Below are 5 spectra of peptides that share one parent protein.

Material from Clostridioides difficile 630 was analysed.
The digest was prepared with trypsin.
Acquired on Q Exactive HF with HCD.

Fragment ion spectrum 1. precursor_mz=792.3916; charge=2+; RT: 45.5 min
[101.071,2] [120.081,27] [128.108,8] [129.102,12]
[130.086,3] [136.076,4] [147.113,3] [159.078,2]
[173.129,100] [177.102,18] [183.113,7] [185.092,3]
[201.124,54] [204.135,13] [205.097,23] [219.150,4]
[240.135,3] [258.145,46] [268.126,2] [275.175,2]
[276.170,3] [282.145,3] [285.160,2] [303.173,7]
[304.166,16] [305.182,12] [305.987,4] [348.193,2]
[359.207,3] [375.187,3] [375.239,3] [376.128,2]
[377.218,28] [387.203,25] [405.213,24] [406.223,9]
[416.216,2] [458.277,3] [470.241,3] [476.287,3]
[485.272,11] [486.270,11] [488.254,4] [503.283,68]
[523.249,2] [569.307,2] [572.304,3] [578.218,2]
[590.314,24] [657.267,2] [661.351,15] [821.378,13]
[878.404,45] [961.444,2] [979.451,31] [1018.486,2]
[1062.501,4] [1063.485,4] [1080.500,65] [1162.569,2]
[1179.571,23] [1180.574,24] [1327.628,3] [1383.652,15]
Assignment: TVGFVTTGC(+57.02)ASPTTGK, 99%
Fragment matches: [(147.113, "y1"), (204.135, "y2"), (305.182, "y3"), (503.283, "y5"), (590.314, "y6"), (661.351, "y7"), (821.378, "y8"), (878.404, "y9"), (979.451, "y10"), (1080.500, "y11"), (1179.571, "y12"), (1383.652, "y14"), (201.124, "b2"), (258.145, "b3"), (405.213, "b4"), (129.102, "y1-H2O"), (130.086, "y1-NH3"), (485.272, "y5-H2O"), (572.304, "y6-H2O"), (961.444, "y10-H2O"), (183.113, "b2-H2O"), (240.135, "b3-H2O"), (387.203, "b4-H2O"), (486.270, "b5-H2O"), (1063.485, "b11-H2O"), (173.129, "a2"), (377.218, "a4"), (159.078, "internal TG"), (177.102, "internal GF-CO"), (185.092, "internal SP"), (205.097, "internal GF"), (304.166, "internal VGF"), (348.193, "internal FVT"), (376.128, "internal GC(+57.02)AS"), (120.081, "F immonium"), (1180.574, "y12 iso1")]

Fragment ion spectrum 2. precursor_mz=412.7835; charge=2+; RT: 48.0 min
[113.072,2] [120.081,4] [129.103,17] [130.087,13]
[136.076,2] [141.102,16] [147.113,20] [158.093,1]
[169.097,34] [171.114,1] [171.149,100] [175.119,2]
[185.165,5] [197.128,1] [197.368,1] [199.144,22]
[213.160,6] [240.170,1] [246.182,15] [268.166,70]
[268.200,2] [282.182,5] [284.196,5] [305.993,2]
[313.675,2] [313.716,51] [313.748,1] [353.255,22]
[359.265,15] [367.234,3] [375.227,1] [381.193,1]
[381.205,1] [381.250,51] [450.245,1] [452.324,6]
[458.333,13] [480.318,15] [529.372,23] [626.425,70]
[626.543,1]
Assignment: VVPAVIVK, 99%
Fragment matches: [(147.113, "y1"), (246.182, "y2"), (359.265, "y3"), (458.333, "y4"), (529.372, "y5"), (626.425, "y6"), (313.716, "y6++"), (199.144, "b2"), (367.234, "b4"), (129.103, "y1-H2O"), (130.087, "y1-NH3"), (171.149, "a2"), (268.200, "a3"), (141.102, "internal PA-CO"), (169.097, "internal PA"), (171.114, "internal AV"), (185.165, "internal VI-CO"), (197.128, "internal VP"), (213.160, "internal VI"), (268.166, "internal VPA"), (284.196, "internal AVI"), (381.250, "internal PAVI"), (480.318, "internal PAVIV")]

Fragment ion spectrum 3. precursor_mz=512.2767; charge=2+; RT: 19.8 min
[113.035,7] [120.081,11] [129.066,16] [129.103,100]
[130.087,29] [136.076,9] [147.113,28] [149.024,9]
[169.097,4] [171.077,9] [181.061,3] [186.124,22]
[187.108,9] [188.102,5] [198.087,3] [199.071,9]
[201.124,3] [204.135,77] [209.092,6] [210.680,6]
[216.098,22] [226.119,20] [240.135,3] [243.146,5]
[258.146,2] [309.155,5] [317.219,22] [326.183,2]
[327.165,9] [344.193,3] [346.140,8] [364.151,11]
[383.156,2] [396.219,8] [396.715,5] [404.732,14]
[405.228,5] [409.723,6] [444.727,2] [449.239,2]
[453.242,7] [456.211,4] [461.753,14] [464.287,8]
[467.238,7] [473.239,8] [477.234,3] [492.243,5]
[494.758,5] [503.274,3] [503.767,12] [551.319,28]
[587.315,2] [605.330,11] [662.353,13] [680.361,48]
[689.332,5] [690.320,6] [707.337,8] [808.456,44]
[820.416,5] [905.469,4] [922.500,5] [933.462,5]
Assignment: TNKESFIGK, 99%
Fragment matches: [(147.113, "y1"), (204.135, "y2"), (317.219, "y3"), (464.287, "y4"), (551.319, "y5"), (680.361, "y6"), (808.456, "y7"), (404.732, "y7++"), (922.500, "y8"), (461.753, "y8++"), (216.098, "b2"), (344.193, "b3"), (473.239, "b4"), (707.337, "b6"), (820.416, "b7"), (129.103, "y1-H2O"), (130.087, "y1-NH3"), (186.124, "y2-H2O"), (187.108, "y2-NH3"), (662.353, "y6-H2O"), (396.219, "y7-NH3++"), (905.469, "y8-NH3"), (453.242, "y8-NH3++"), (198.087, "b2-H2O"), (199.071, "b2-NH3"), (326.183, "b3-H2O"), (327.165, "b3-NH3"), (456.211, "b4-NH3"), (689.332, "b6-H2O"), (188.102, "a2"), (503.274, "precursor-H2O++"), (503.767, "precursor-NH3++"), (240.135, "internal KE-H2O"), (243.146, "internal NK"), (258.146, "internal KE"), (346.140, "internal ESF-H2O"), (364.151, "internal ESF"), (477.234, "internal ESFI"), (492.243, "internal KESF"), (120.081, "F immonium")]

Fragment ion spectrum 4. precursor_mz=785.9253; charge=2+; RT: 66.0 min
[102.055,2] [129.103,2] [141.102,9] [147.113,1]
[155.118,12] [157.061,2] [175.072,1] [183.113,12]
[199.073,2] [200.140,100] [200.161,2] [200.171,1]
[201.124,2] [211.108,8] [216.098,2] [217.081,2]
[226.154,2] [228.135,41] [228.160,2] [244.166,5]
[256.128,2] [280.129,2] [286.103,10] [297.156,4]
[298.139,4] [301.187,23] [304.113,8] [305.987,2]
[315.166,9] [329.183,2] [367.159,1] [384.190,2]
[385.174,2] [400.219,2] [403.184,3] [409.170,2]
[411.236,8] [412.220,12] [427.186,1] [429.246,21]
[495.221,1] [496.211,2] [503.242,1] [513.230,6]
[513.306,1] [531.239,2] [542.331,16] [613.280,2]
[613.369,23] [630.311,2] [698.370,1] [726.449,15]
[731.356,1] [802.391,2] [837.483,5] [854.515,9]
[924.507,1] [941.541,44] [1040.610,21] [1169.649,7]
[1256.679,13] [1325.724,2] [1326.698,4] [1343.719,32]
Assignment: NISSEVSQLAIQGPK, 99%
Fragment matches: [(147.113, "y1"), (244.166, "y2"), (301.187, "y3"), (429.246, "y4"), (542.331, "y5"), (613.369, "y6"), (726.449, "y7"), (854.515, "y8"), (941.541, "y9"), (1040.610, "y10"), (1169.649, "y11"), (1256.679, "y12"), (1343.719, "y13"), (228.135, "b2"), (315.166, "b3"), (531.239, "b5"), (630.311, "b6"), (129.103, "y1-H2O"), (226.154, "y2-H2O"), (411.236, "y4-H2O"), (412.220, "y4-NH3"), (837.483, "y8-NH3"), (924.507, "y9-NH3"), (1326.698, "y13-NH3"), (211.108, "b2-NH3"), (297.156, "b3-H2O"), (298.139, "b3-NH3"), (384.190, "b4-H2O"), (385.174, "b4-NH3"), (513.230, "b5-H2O"), (613.280, "b6-NH3"), (200.140, "a2"), (157.061, "internal SS-H2O"), (175.072, "internal SS"), (183.113, "internal IS-H2O"), (199.073, "internal SE-H2O"), (201.124, "internal IS"), (216.098, "internal SQ"), (217.081, "internal SE"), (286.103, "internal SSE-H2O"), (304.113, "internal SSE"), (329.183, "internal SQL"), (400.219, "internal SQLA"), (403.184, "internal SSEV"), (102.055, "E immonium")]

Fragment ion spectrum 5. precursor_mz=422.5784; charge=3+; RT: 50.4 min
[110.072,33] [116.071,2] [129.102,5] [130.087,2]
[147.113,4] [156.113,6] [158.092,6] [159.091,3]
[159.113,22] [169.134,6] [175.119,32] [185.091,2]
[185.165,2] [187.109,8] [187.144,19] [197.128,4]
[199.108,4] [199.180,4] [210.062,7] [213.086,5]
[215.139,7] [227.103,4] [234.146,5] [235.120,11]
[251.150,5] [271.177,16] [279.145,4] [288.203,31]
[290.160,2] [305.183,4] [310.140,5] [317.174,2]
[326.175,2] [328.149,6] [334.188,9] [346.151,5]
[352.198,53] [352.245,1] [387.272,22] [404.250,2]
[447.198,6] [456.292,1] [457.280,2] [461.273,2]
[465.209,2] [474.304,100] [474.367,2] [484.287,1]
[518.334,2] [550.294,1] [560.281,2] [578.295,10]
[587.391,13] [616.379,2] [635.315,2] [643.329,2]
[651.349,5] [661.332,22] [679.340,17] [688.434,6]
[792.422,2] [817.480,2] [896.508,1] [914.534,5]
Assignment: TIHPETLSVLR, 99%
Fragment matches: [(175.119, "y1"), (288.203, "y2"), (387.272, "y3"), (474.304, "y4"), (587.391, "y5"), (688.434, "y6"), (817.480, "y7"), (914.534, "y8"), (215.139, "b2"), (352.198, "b3"), (578.295, "b5"), (679.340, "b6"), (792.422, "b7"), (158.092, "y1-NH3"), (271.177, "y2-NH3"), (456.292, "y4-H2O"), (457.280, "y4-NH3"), (197.128, "b2-H2O"), (334.188, "b3-H2O"), (560.281, "b5-H2O"), (661.332, "b6-H2O"), (187.144, "a2"), (651.349, "a6"), (159.113, "internal SV-CO"), (187.109, "internal SV"), (199.108, "internal PE-CO"), (227.103, "internal PE"), (235.120, "internal HP"), (251.150, "internal IH"), (310.140, "internal PET-H2O"), (328.149, "internal PET"), (465.209, "internal HPET"), (110.072, "H immonium")]

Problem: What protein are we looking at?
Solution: Multifunctional fusion protein (gcvTPA, Q186L1).

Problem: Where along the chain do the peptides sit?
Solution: NISSEVSQLAIQGPK (139-153), TNKESFIGK (263-271), TVGFVTTGCASPTTGK (309-324), VVPAVIVK (350-357), TIHPETLSVLR (538-548).

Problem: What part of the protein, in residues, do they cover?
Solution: 59/824 residues (7%).